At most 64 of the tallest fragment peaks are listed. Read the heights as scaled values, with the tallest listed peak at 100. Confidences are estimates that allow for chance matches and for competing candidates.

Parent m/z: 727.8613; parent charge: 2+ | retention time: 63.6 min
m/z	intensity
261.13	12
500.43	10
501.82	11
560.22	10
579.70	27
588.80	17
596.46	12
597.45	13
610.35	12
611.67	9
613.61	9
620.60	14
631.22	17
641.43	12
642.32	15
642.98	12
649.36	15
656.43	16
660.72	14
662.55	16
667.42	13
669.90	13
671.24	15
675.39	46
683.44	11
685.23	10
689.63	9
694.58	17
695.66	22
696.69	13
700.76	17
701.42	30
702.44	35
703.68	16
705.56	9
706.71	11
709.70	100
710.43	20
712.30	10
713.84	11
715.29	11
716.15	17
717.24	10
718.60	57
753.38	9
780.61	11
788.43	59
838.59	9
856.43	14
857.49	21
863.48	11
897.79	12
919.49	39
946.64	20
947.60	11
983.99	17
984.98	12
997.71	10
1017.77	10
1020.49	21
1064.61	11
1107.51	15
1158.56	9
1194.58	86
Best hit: LFSSTMIDDLAGGK [99%]
Modified residues: none; Elemental formula: C63H103N15O22S; Precursor error: -2.9 ppm; Intensity explained: 31%; Backbone bonds with an ion: 7 of 13; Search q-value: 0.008; Neutral mass: 1453.708 Da; Residues whose order the peaks leave open: L1-F2, D9-K14
Ion assignments: 1194.58 -> y12+ | 788.43 -> y8+ | 718.60 -> precursor-H2O++ | 675.39 -> y7+ | 919.49 -> y9+ | 1020.49 -> y10+ | 649.36 -> b6-H2O+ | 1107.51 -> y11+ | 667.42 -> b6+ | 261.13 -> y3+ or b2+ | 560.22 -> y6+

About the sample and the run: Sample details: organism: groundwater microbial community; material: filtered groundwater biomass; setting: high-CO2 cold-water geyser groundwater; extract: SDS protein extract, in-gel tryptic digest. Enzymatic digestion was performed using trypsin. Spectra from LTQ Orbitrap Elite, fragmentation method CID. The fragment scans are low resolution (about ±0.5 m/z).